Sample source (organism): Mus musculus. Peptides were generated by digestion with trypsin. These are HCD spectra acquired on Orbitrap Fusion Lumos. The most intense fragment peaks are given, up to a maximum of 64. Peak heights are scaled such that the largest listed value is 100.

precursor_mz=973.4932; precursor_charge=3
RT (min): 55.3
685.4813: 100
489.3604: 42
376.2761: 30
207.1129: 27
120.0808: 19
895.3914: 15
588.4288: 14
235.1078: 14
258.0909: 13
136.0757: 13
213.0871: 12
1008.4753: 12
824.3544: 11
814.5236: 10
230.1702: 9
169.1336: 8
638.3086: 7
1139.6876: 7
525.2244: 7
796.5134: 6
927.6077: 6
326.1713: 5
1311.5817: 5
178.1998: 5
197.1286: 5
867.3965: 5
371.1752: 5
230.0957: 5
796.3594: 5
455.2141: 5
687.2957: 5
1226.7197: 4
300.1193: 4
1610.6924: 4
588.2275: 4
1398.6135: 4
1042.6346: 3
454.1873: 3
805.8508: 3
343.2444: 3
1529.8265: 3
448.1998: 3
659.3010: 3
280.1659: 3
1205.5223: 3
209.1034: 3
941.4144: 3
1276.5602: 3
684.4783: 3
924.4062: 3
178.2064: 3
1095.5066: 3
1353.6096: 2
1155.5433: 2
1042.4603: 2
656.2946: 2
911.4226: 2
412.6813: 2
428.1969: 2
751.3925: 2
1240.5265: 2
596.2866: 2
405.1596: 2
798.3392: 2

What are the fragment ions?
120.0808 = immonium F; 136.0757 = immonium Y; 169.1336 = PV-CO internal; 197.1286 = PV internal; 207.1129 = a2; 209.1034 = HA internal; 213.0871 = PD internal; 230.0957 = PC(cam)-CO internal; 230.1702 = whole tag; 235.1078 = b2; 258.0909 = PC(cam) internal; 300.1193 = DSP internal; 326.1713 = PDL internal; 343.2444 = y4(2+); 371.1752 = PC(cam)I internal; 376.2761 = y1; 405.1596 = FPC(cam) internal; 428.1969 = PC(cam)IG internal; 454.1873 = GC(cam)VH internal; 455.2141 = PDLE internal; 489.3604 = y2; 588.2275 = PC(cam)IGC(cam) internal; 588.4288 = y3; 685.4813 = y4; 687.2957 = PC(cam)IGC(cam)V internal; 796.5134 = y5-H2O; 814.5236 = y5; 927.6077 = y6; 1042.6346 = y7; 1139.6876 = y8; 1205.5223 = b10; 1226.7197 = y9; 1276.5602 = b11; 1529.8265 = y12

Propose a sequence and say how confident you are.
* AYFPC(cam)IGC(cam)VHAISTDSPDLEPVLK(tmt) | 99%

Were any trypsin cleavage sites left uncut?
Zero missed sites.

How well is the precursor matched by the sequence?
The theoretical m/z is 973.4925, which gives an error of +0.7 ppm.